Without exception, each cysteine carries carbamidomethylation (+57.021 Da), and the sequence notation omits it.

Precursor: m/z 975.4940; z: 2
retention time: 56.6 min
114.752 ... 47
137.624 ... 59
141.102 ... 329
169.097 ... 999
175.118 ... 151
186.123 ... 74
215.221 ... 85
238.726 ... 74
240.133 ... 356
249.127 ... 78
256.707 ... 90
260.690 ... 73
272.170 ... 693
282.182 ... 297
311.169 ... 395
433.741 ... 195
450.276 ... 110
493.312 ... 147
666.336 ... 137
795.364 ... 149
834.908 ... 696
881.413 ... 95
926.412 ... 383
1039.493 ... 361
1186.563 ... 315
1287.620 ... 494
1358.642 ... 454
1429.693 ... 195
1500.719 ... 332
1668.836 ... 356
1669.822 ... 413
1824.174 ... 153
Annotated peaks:
175.118  y1 +R
272.170  y2 +P
666.336  y5 +QHE
795.364  y6 +E
926.412  y7 +M
1039.493  y8 +L
1186.563  y9 +F
1287.620  y10 +T
1358.642  y11 +A
1429.693  y12 +A
1500.719  y13 +A
1668.836  y15 +PA
834.908  y15^2+
169.097  b2 +PA
282.182  b3 +L
450.276  b5 +PA
141.102  a2
240.133  internal PAA
311.169  internal PAAA
Match: PALPAAAATFLMEQHEPR [0.99]
Modifications: none
Elemental formula: C87H136N24O25S
Theoretical neutral mass: 1948.9829 Da
Precursor mass error: -4.9 ppm
Source protein: BBSome complex member BBS1 (BBS1, Q8NFJ9)
Measured neutral mass: 1948.973 Da
Order not shown by the fragments: P1-A2, P4-A5, Q14-E16

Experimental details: Sample: Homo sapiens. Precursors were fragmented using HCD.